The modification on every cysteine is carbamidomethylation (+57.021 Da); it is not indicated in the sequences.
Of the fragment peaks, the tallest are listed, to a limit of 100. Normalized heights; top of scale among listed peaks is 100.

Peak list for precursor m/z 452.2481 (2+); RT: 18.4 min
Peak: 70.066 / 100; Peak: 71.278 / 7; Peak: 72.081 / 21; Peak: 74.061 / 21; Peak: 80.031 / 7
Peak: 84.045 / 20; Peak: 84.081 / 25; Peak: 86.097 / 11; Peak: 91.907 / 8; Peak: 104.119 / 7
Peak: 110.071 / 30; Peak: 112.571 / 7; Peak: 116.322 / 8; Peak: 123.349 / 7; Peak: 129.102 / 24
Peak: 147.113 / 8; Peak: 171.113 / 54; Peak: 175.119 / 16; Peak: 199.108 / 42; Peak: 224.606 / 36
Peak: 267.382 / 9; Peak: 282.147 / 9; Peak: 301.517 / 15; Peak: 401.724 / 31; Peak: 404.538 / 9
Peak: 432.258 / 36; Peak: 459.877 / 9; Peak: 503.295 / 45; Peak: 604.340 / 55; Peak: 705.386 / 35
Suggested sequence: TPTTAASVR (99%)
PTMs: none; Chemical formula: C37H66N12O14; Calculated mass: 902.4821 Da; Precursor mass error: -0.6 ppm; Cleavages seen: 6 of 8; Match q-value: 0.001; Observed mass: 902.482 Da
Ions assigned: Imm-P (70.066), Imm-V (72.081), a_1 (74.061), a_2 (171.113), y_1 (175.119), b_2 (199.108), b_3-H2O (282.147), y_8²⁺ (401.724), y_4 (432.258), y_5 (503.295), y_6 (604.340), y_7 (705.386)

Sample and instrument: Derived from Streptomyces peucetius subsp. caesius. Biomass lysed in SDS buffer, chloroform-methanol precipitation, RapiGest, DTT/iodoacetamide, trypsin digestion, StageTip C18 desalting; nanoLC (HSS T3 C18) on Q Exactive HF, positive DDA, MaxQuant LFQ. The sample was digested using trypsin. MS/MS on Q Exactive HF, fragmentation by HCD.